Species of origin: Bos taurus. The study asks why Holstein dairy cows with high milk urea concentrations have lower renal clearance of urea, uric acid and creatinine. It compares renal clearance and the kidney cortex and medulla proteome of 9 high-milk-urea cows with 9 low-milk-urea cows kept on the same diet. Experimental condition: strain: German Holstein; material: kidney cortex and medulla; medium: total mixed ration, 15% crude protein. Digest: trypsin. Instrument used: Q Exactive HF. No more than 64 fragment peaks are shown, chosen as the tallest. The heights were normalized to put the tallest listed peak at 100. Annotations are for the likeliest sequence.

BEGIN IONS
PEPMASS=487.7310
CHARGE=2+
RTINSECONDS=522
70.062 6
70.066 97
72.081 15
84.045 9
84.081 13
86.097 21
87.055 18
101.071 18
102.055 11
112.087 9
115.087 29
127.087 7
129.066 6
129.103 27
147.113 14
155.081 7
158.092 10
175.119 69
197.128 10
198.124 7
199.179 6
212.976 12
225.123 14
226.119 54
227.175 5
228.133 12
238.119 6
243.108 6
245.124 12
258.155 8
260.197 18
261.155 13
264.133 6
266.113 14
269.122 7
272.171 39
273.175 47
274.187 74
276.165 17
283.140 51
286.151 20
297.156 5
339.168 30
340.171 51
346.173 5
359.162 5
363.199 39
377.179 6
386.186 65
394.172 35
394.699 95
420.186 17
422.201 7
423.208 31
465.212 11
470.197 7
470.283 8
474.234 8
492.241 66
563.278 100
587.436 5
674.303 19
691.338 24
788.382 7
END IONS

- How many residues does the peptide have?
  9 residues long.

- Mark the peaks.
  70.066: imm P; 84.045: imm E-H2O; 101.071: imm Q; 102.055: a1+; 112.087: imm R-NH3; 127.087: GP-CO internal; 155.081: GP internal; 158.092: y1-NH3+; 175.119: y1+; 198.124: PQ-CO internal; 226.119: PQ internal; 258.155: y2-H2O+; 266.113: b3-H2O+; 276.165: y2+; 283.140: GPQ internal; 297.156: PQA internal; 346.173: y6++; 363.199: y3+; 386.186: y7-NH3++; 394.172: b4-H2O+; 394.699: y7++; 423.208: y8++; 465.212: b5-H2O+; 474.234: y4-H2O+; 492.241: y4+; 563.278: y5+; 691.338: y6+; 788.382: y7+

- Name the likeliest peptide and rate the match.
  EGPQAESTR (prob. 0.99)